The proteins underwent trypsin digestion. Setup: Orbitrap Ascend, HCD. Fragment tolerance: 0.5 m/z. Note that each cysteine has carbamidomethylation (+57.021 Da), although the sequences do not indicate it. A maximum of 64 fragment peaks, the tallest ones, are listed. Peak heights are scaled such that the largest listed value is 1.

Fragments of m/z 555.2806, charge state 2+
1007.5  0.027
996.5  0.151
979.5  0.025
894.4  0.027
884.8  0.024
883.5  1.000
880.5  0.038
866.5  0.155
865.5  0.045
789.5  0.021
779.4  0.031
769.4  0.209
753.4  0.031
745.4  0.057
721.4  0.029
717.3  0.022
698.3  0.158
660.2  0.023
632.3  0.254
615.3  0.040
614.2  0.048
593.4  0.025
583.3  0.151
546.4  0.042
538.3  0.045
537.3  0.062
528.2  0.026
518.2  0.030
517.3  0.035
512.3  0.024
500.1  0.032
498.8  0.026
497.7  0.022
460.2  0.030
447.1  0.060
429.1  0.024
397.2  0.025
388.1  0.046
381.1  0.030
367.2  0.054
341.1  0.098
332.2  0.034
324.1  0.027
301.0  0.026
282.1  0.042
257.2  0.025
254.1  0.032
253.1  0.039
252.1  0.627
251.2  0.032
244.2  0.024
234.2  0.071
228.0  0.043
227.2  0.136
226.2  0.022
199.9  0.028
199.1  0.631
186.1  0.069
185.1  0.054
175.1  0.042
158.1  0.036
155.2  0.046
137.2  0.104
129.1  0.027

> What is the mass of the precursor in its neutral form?
1108.547 Da [(m/z − 1.00728) × 2].

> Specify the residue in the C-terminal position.
K, lysine.

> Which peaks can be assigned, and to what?
155.2 y1
252.1 y2
367.2 y3
583.3 y5
698.3 y6
769.4 y7
883.5 y8
996.5 y9
227.2 b2
341.1 b3
137.2 y1-H2O
234.2 y2-H2O
866.5 y8-NH3
979.5 y9-NH3
324.1 b3-NH3
199.1 a2

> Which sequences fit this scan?
IINADSEDPK[Label:13C(6)15N(2)], high, 99%

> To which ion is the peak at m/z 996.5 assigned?
m/z 996.5 is assigned as y9, that is, the last 9 residues (INADSEDPK), charge 1+.

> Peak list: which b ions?
b2 and b3.

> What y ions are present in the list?
y1, y2, y3, y5, y6, y7, y8 and y9.

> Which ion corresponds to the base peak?
m/z 883.5 is due to y8, that is, the last 8 residues (NADSEDPK), charge 1+.